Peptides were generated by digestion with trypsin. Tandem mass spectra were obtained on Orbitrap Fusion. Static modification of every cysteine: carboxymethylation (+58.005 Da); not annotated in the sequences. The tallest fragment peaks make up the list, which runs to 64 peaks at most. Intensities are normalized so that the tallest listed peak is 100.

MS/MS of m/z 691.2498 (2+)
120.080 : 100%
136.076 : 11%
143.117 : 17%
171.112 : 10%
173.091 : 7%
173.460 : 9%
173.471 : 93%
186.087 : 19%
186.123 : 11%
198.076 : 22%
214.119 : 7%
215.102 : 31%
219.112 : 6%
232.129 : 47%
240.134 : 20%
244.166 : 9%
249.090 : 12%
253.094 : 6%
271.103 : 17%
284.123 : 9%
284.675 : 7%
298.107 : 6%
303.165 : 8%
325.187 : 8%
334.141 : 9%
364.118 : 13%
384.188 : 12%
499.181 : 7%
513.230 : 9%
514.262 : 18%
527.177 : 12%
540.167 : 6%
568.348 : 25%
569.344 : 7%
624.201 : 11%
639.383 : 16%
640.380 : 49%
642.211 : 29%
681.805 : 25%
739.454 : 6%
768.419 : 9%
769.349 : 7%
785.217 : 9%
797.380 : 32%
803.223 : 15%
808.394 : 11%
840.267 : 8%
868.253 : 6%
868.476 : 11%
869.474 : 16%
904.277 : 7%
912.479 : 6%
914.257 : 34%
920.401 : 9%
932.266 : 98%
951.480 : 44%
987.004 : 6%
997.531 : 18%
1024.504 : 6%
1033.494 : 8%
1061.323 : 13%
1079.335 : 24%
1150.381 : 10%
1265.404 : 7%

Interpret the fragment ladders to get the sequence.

The precursor at m/z 691.2498, charge 2+, has a neutral mass of 1380.485 Da.

b series from the N-terminal end, starting value H+ (1.007):
b2 249.090: +248.083 = a gap that could be M(+15.99) + T
b3 364.118: +115.028 = D
b4 527.177: +163.059 = Y
b5 642.211: +115.034 = D
b6 803.223: +161.012 = C(+58.01)
b7 932.266: +129.043 = E
b8 1079.335: +147.069 = F
b9 1150.381: +71.046 = A
Remaining mass between the last b ion and MH+ - H2O: 213.10 = a gap that could be N + V

The steps fix [gap 248.083]DYDCEFA[gap 213.10], where a mass stands for residues that they leave open.

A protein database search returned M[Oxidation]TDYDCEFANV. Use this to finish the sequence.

- M[Oxidation]T: calculated 248.083, observed 248.083
- NV: calculated 213.111, observed 213.10
Whole peptide: calculated 1380.485 Da, measured 1380.485.

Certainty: firm
Annotation: imm(F) at 120.080; b7 at 932.266; y2 at 232.129; b7-H2O at 914.257; y2-NH3 at 215.102; b5 at 642.211; b8 at 1079.335; int AN at 186.087; b6 at 803.223; b3 at 364.118; b8-H2O at 1061.323; b2 at 249.090; b4 at 527.177; b5-H2O at 624.201; imm(Y) at 136.076; b9 at 1150.381; b6-H2O at 785.217; y3 at 303.165; a7 at 904.277; y2-H2O at 214.119; int FA at 219.112